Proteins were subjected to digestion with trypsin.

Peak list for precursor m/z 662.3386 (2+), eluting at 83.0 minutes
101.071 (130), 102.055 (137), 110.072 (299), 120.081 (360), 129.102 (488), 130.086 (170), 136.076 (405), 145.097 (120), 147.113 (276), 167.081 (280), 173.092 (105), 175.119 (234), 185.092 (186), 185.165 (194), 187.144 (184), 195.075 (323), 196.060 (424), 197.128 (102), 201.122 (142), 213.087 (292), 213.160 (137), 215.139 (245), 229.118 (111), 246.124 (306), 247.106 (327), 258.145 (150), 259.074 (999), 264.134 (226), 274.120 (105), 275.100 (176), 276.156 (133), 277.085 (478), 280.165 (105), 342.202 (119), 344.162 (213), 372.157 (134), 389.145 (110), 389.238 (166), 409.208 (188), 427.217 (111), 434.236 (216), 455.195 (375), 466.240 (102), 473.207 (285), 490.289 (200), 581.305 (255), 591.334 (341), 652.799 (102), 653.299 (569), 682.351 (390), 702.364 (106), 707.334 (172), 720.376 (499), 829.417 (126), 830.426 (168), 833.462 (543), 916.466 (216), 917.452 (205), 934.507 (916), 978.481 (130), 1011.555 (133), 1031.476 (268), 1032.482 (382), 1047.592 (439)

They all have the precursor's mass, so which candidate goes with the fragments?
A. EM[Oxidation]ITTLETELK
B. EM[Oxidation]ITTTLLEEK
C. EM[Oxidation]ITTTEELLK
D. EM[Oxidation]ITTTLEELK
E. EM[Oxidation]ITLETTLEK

Choose E, EM[Oxidation]ITLETTLEK. b and y ions matched in the spectrum: 7 for A, 6 for B, 5 for C, 6 for D and 10 for E.

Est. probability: 99%
Ions assigned:
- a1, 102.055
- y1-H2O, 129.102
- y1-NH3, 130.086
- y1, 147.113
- b2-CH4SO, 213.087
- y2-H2O, 258.145
- b2-H2O, 259.074
- y2, 276.156
- b2, 277.085
- b3-H2O, 372.157
- y3, 389.238
- b4-CH4SO, 427.217
- b4-H2O, 473.207
- y4, 490.289
- y5, 591.334
- y6-H2O, 702.364
- y6, 720.376
- y7, 833.462
- y8, 934.507
- y9, 1047.592
Likely interfering peptide: QYDSFTFTASR, 2+, precursor 661.80. Ions: y1 175.119, y4 434.236, y5 581.305, y6 682.351, y7 829.417, y9 1031.476